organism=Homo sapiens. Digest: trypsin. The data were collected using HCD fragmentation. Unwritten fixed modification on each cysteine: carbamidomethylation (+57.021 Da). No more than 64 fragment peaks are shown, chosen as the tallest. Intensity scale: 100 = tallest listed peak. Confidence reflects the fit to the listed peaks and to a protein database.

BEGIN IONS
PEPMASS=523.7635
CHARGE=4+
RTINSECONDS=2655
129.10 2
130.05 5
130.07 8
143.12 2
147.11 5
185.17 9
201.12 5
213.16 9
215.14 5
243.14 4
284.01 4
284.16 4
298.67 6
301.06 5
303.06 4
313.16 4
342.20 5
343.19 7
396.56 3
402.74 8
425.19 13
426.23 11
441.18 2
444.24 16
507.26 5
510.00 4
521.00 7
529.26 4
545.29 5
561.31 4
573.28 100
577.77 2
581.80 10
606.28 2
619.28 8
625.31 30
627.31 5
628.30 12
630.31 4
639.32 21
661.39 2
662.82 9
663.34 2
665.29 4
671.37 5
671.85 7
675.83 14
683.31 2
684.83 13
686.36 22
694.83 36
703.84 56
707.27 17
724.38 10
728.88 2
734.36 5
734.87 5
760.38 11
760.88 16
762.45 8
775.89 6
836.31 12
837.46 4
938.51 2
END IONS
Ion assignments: y1-H2O at 129.10, y1 at 147.11, int(LV-CO) at 185.17, int(VT) at 201.12, int(LV) at 213.16, int(TL) at 215.14, int(EI) at 243.14, y5^2 at 313.16, b2 at 343.19, y3 at 425.19, b3-H2O at 426.23, int(DSHT) at 441.18, b3 at 444.24, y13^3 at 507.26, a4 at 545.29, y5-CH4SO at 561.31, b4 at 573.28, b9^2 at 577.77, y10^2 at 581.80, b10-H2O^2 at 619.28, y5 at 625.31, b10^2 at 628.30, y11-H2O^2 at 630.31, y11^2 at 639.32, b11-H2O^2 at 675.83, b11^2 at 684.83, b5 at 686.36, y12-H2O^2 at 694.83, y12^2 at 703.84, y6 at 724.38, b12^2 at 734.36, b12^2 iso1 at 734.87, y13^2 at 760.38, y13^2 iso1 at 760.88, b13-H2O^2 at 775.89, y7 at 837.46, y8 at 938.51
Candidate peptides:
1) RWTEIEDSHTLVTVM[Oxidation]MK (confidence 50%)
2) RWTEIEDSHTLVTVMM[Oxidation]K (confidence 50%)
Source protein: FAST kinase domain-containing protein 4 (TBRG4, Q969Z0)
Protein positions: 214-230
Protein's organism: Homo sapiens